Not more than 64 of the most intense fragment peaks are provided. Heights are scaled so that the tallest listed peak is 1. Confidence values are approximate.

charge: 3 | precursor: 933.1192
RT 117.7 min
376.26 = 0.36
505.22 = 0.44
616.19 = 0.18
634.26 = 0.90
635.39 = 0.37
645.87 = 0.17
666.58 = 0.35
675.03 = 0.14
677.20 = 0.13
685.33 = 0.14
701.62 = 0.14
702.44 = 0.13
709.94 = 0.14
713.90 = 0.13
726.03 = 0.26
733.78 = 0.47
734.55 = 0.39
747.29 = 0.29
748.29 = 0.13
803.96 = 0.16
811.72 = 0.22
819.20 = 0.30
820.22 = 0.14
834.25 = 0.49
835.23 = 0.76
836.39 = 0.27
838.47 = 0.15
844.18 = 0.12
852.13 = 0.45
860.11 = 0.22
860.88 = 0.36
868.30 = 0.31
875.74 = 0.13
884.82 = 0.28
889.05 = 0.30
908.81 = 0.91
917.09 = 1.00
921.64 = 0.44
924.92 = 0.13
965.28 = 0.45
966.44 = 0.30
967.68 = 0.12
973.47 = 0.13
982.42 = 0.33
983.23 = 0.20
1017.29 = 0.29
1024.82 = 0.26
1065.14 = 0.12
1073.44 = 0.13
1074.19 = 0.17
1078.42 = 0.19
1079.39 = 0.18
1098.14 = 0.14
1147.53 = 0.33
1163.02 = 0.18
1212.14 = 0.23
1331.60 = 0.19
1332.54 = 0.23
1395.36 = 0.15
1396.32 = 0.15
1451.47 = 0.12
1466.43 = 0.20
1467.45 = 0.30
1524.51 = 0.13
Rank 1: [TMT6plex]-QM[Oxidation]NM[Oxidation]S[Phospho]PPPGNAGPVIMSLEEK[TMT6plex] (95%)
Formula: C110[13C]8H196N27[15N]2O40PS3
Calculated monoisotopic mass: 2796.3303 Da
Precursor mass error: +1.9 ppm
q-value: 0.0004
Neutral mass: 2796.336 Da
Order not fixed by the main ion series: Q1-P6, P7-N10, G12-V14
Fragment assignments: 376.26 -> y1, 505.22 -> y2 or b2, 616.19 -> y3-H2O, 634.26 -> y3, 635.39 -> y3 isotope, 666.58 -> y10 2+, 701.62 -> y11 2+, 733.78 -> b11 2+, 747.29 -> y4, 748.29 -> y4 isotope, 811.72 -> b14-H3PO4 2+, 834.25 -> y5, 835.23 -> b5-H3PO4, 836.39 -> b5-H3PO4 isotope, 868.30 -> b15-H3PO4 2+, 884.82 -> y15 2+, 917.09 -> b15 2+, 965.28 -> y6, 966.44 -> y6 isotope, 973.47 -> b16-H2O 2+, 982.42 -> b16 2+, 1073.44 -> b18-H2O 2+, 1078.42 -> y7, 1098.14 -> b19-H3PO4 2+ or y19-H3PO4 2+, 1331.60 -> y10, 1395.36 -> b10, 1396.32 -> b10 isotope, 1466.43 -> b11

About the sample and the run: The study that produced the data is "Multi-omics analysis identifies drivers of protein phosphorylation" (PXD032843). Organism of origin: Mus musculus. The sample: strain: Collaborative Cross strains (mixed in multiplex); material: liver; treatment: fasted 6 hours; extract: Fe-NTA phosphopeptide enrichment; multiplexed samples: male and female mice of 58 Collaborative Cross strains plus pooled reference. The proteins were cleaved with trypsin. Peptide fragmentation: CID. Expect fragment mass errors of up to 0.5 m/z.